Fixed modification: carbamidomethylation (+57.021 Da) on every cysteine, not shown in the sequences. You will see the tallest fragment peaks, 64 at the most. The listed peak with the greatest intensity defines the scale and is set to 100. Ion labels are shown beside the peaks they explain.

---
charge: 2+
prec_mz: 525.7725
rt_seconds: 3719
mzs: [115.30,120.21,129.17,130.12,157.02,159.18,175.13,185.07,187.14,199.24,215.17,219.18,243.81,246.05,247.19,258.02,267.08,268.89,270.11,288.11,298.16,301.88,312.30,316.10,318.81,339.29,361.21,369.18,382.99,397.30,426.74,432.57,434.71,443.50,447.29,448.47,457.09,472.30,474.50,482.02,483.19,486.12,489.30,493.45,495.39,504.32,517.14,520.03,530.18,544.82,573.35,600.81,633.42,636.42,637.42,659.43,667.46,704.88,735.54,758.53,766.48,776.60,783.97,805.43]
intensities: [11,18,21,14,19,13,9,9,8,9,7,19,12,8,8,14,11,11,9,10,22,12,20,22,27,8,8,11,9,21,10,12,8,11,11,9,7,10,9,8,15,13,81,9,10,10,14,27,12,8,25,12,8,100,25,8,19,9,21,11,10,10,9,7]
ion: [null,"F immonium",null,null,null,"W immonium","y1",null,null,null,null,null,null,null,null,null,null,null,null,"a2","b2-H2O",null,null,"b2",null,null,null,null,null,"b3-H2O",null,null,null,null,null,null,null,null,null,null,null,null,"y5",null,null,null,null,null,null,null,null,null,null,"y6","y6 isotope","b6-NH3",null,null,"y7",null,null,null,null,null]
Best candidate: EWVFGGVTR (very high)
Elemental formula: C49H71N13O13
Calculated monoisotopic mass: 1049.5294 Da
Bonds covered: 4 of 8
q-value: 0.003
Measured neutral mass: 1049.530 Da
Residues the ladder does not order: E1-W2, G5-T8

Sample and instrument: The sample was taken from Methylorubrum extorquens PA1. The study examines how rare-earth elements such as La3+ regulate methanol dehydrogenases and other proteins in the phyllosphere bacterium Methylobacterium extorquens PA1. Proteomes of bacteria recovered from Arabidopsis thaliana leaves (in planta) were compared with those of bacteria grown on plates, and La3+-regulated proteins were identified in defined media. Recorded for this sample: strain: PA1; material: bacterial cells; setting: in planta (Arabidopsis thaliana phyllosphere). Proteins were subjected to digestion with trypsin. Precursors were fragmented using HCD; instrument: Orbitrap Fusion. The fragment scans are low resolution (about ±0.5 m/z).